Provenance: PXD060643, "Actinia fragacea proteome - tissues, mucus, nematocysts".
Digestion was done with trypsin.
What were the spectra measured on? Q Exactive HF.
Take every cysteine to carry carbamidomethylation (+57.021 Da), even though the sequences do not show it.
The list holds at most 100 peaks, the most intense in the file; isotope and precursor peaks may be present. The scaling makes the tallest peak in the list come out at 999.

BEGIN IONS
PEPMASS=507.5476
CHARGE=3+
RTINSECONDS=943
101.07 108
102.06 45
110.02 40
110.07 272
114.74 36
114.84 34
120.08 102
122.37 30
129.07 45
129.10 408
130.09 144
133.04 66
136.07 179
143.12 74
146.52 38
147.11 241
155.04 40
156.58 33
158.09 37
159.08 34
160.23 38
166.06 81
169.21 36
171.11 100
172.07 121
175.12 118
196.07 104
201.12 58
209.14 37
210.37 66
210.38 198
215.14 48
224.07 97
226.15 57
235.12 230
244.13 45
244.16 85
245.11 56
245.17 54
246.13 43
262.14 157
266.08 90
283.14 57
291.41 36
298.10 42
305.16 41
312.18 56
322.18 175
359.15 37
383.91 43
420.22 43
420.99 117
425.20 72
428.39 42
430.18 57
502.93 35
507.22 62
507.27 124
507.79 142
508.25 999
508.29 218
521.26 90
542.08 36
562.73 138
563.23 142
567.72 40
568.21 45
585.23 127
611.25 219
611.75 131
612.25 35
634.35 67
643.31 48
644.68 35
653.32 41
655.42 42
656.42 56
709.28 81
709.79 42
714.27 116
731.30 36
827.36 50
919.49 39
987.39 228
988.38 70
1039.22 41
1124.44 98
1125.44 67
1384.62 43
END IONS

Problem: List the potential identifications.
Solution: NGQPHCLECYDK, secure

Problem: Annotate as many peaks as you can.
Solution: 147.11: y1 | 262.14: y2 | 425.20: y3 | 585.23: y4 | 714.27: y5 | 827.36: y6 | 987.39: y7 | 1124.44: y8 | 562.73: y8(2+) | 611.25: y9(2+) | 172.07: b2 | 129.10: y1-H2O | 130.09: y1-NH3 | 244.13: y2-H2O | 245.11: y2-NH3 | 155.04: b2-NH3 | 283.14: internal-GQP | 101.07: immonium Q | 102.06: immonium E | 110.07: immonium H | 133.04: immonium C(cam) | 136.07: immonium Y | 563.23: y8(2+) 13C | 611.75: y9(2+) 13C | 1125.44: y8 13C

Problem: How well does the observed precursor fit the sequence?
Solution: The mass error is +1.7 ppm, as the calculated m/z is 507.5467.